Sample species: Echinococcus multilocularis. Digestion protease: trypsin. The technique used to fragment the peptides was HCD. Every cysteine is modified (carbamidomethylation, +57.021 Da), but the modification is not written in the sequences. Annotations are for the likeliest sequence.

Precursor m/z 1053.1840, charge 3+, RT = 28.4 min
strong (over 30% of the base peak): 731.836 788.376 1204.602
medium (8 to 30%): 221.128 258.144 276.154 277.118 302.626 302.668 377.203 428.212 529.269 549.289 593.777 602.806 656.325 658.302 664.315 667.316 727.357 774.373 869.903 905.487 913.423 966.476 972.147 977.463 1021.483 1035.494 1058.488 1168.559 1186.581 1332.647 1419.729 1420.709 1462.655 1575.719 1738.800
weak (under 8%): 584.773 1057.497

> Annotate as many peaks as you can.
276.154: y2 +EK, 377.203: y3 +T, 549.289: y5 +AT, 664.315: y6 +D, 905.487: y8 +KI, 1204.602: y11 +PSD, 602.806: y11(2+), 1419.729: y13 +SK, 529.269: b4, 593.777: b10(2+), 667.316: b11(2+) +F, 1462.655: b12 +E, 731.836: b12(2+), 1575.719: b13 +L, 788.376: b13(2+), 1738.800: b14 +Y, 869.903: b14(2+), 913.423: b15(2+) +S, 977.463: b16(2+) +K, 258.144: y2-H2O, 1186.581: y11-H2O, 1168.559: b10-H2O, 584.773: b10-H2O(2+), 658.302: b11-H2O(2+), 277.118: FE internal, 428.212: KPSD internal, 656.325: PSDKID internal

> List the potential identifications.
KDERPGECITFELYSKPSDKIDATTEK, probability 0.99

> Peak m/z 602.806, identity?
Ion: y11(2+). m/z: 602.806. Corresponds to the last 11 residues (PSDKIDATTEK), charge 2+.

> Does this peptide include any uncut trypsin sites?
Yes: after K1 and K20 (2 in all).